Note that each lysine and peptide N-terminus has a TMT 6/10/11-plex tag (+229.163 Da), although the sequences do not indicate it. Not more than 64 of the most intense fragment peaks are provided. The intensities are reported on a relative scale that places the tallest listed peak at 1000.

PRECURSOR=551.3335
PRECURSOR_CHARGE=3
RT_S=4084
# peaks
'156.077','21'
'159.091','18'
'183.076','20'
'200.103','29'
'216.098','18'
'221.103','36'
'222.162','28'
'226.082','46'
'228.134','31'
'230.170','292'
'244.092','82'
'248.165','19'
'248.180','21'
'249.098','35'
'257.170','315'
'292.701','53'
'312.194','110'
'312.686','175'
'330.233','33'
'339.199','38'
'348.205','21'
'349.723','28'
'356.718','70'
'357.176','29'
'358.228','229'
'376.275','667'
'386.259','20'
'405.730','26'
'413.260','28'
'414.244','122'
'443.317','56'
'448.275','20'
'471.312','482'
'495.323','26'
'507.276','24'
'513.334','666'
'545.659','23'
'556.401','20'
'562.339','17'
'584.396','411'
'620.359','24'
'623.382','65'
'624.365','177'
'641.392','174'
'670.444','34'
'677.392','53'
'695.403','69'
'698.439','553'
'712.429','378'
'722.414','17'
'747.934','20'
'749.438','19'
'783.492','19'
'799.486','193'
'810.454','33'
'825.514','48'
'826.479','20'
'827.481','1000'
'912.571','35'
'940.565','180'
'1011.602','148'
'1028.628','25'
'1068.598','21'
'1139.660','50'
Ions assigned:
- 376.275: y1 +K
- 513.334: y2 +H
- 257.170: y2 2+
- 641.392: y3 +Q
- 712.429: y4 +A
- 356.718: y4 2+
- 825.514: y5 +I
- 413.260: y5 2+
- 1068.598: y7 +NE
- 358.228: b1 +Q
- 471.312: b2 +I
- 584.396: b3 +L
- 698.439: b4 +N
- 827.481: b5 +E
- 940.565: b6 +I
- 1011.602: b7 +A
- 1139.660: b8 +Q
- 495.323: y2-H2O
- 623.382: y3-H2O
- 624.365: y3-NH3
- 312.686: y3-NH3 2+
- 695.403: y4-NH3
- 348.205: y4-NH3 2+
- 810.454: b5-NH3
- 330.233: a1
- 443.317: a2
- 556.401: a3
- 670.444: a4
- 799.486: a5
- 912.571: a6
- 545.659: prec-NH3 3+
- 200.103: internal AQ
- 216.098: internal NE-CO
- 226.082: internal NE-H2O
- 228.134: internal LN
- 244.092: internal NE
- 357.176: internal LNE
- 230.170: cleaved tag
Rank 1: QILNEIAQHK
Probability: 99%
Other contenders: n/a
Modifications: only the fixed ones
Theoretical neutral mass: 1650.9823 Da
Precursor mass error: -2.2 ppm
Share of listed intensity explained: 89%
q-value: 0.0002
Protein match: Protein peanut (pnut, P40797)
Order taken from the database: none

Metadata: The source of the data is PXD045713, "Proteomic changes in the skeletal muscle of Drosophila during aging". Biological source: Drosophila melanogaster. Sample conditions: run type: fraction series; strain: w1118; material: thorax (skeletal muscle), male; mixed conditions: age 1 week and 8 weeks; fraction: 5. The protease used was trypsin. Acquired on Orbitrap Fusion with HCD.